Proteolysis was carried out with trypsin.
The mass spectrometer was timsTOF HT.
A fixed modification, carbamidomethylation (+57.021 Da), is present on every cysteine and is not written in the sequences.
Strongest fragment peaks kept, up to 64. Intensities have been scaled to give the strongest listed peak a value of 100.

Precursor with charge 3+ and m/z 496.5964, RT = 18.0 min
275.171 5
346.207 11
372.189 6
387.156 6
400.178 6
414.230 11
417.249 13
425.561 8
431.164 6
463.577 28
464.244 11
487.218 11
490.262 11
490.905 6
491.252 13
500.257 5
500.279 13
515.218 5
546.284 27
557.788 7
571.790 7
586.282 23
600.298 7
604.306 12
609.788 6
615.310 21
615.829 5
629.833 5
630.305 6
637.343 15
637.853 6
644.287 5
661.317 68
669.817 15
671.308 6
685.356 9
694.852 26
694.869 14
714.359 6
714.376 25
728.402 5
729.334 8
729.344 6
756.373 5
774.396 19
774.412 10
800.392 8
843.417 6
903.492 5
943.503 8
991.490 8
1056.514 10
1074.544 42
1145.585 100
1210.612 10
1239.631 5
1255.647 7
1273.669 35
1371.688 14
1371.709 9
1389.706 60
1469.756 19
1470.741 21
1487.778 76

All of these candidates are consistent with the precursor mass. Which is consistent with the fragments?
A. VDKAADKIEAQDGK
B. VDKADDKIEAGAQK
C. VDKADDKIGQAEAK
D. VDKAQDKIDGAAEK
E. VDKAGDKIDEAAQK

VDKAGDKIDEAAQK (E). Matched b and y fragment ions: 8 for A, 10 for B, 8 for C, 6 for D and 15 for E.

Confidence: confident
Fragment ions: 275.171: y(2) | 346.207: y(3) | 372.189: internal-DKAG | 400.178: internal-EAAQ | 414.230: b(4) | 417.249: y(4) | 500.257: y(9)-18^2 | 546.284: y(5) | 571.790: b(11)^2 | 586.282: b(6) | 637.343: y(12)^2 | 644.287: y(6)-17 | 661.317: y(6) | 694.852: y(13)^2 | 714.376: b(7) | 774.396: y(7) | 1056.514: y(10)-18 | 1074.544: y(10) | 1145.585: y(11) | 1255.647: y(12)-18 | 1273.669: y(12) | 1371.688: y(13)-17